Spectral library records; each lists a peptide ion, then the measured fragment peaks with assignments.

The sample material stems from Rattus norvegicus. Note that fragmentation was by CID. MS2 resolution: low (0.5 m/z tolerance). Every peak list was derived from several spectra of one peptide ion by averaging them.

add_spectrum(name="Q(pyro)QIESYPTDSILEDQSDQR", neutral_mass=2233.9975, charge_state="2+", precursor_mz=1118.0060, mz=[353.1, 482.2, 505.3, 551.2, 633.4, 714.2, 715.3, 732.1, 748.4, 749.4, 756.4, 834.2, 859.4, 877.4, 878.6, 908.9, 933.2, 942.1, 972.6, 989.3, 990.3, 991.4, 992.9, 998.7, 999.7, 1003.6, 1006.2, 1045.4, 1046.3, 1064.2, 1074.4, 1077.0, 1082.0, 1083.2, 1085.3, 1089.7, 1091.3, 1095.7, 1097.2, 1099.2, 1100.2, 1101.0, 1103.6, 1190.4, 1191.6, 1227.2, 1228.4, 1245.2, 1305.4, 1306.4, 1307.8, 1358.4, 1359.4, 1485.7, 1486.8, 1487.6, 1488.5, 1503.6, 1504.6, 1505.7, 1546.6, 1666.7, 1667.7, 1753.6], intensity=[4, 12, 6, 5, 7, 30, 8, 8, 51, 10, 8, 7, 4, 46, 9, 4, 5, 22, 4, 4, 33, 9, 5, 7, 5, 4, 3, 7, 5, 4, 5, 4, 5, 8, 4, 4, 5, 5, 5, 12, 19, 9, 6, 13, 5, 17, 7, 5, 5, 4, 4, 14, 8, 13, 13, 19, 14, 100, 57, 5, 4, 8, 5, 6], assignment=["b3", "b4", "y4", "b5-H2O", "y5", "b6-H2O", "", "b6", "y6", "y6 13C", "", "", "y7-H2O", "y7 or y15++", "", "", "", "y16++", "", "", "y8", "y8 13C", "", "", "", "", "", "b9", "b9 13C", "", "", "", "", "", "y9-H2O", "", "", "", "", "", "", "", "y9", "y10", "y10 13C", "", "", "", "y11", "y11 13C", "", "b12", "b12 13C", "y13-H2O", "y13-H2O 13C", "b13", "b13 13C", "y13", "y13 13C", "", "", "y14", "y14 13C", "y15"])
Confidence: near certain

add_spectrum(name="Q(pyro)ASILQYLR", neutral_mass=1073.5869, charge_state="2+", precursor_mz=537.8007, mz=[175.2, 281.1, 282.1, 283.1, 288.3, 298.8, 327.2, 351.2, 355.2, 365.1, 383.1, 401.7, 402.2, 426.1, 446.9, 451.3, 464.5, 468.2, 491.6, 495.0, 496.2, 497.2, 502.3, 503.3, 504.1, 505.1, 515.3, 516.5, 519.4, 520.1, 521.0, 522.5, 523.2, 524.6, 526.2, 527.7, 528.5, 529.2, 529.9, 575.1, 579.3, 580.4, 601.4, 610.7, 624.3, 634.8, 636.1, 638.5, 640.1, 667.1, 668.2, 672.6, 675.3, 680.5, 688.5, 692.5, 693.5, 699.5, 724.2, 740.2, 787.3, 796.5, 834.6, 900.3], intensity=[12, 52, 44, 37, 24, 8, 8, 68, 13, 17, 39, 13, 9, 8, 13, 93, 9, 9, 8, 10, 86, 9, 11, 11, 34, 48, 11, 9, 34, 96, 86, 10, 16, 10, 19, 9, 26, 79, 9, 11, 78, 9, 8, 41, 27, 8, 11, 18, 12, 10, 10, 11, 8, 12, 10, 100, 9, 8, 16, 8, 38, 9, 12, 47], assignment=["y1", "", "", "", "y2", "", "", "", "", "b4-H2O", "b4", "", "", "", "y7++", "y3", "", "", "", "", "b5", "b5 13C", "", "", "", "", "", "", "", "", "", "", "", "", "", "", "", "p-H2O++", "", "", "y4", "y4 13C", "", "", "b6", "", "", "", "", "", "", "", "y5-NH3", "", "", "y5", "y5 13C", "", "", "", "b7", "", "", "b8"])
Confidence: near certain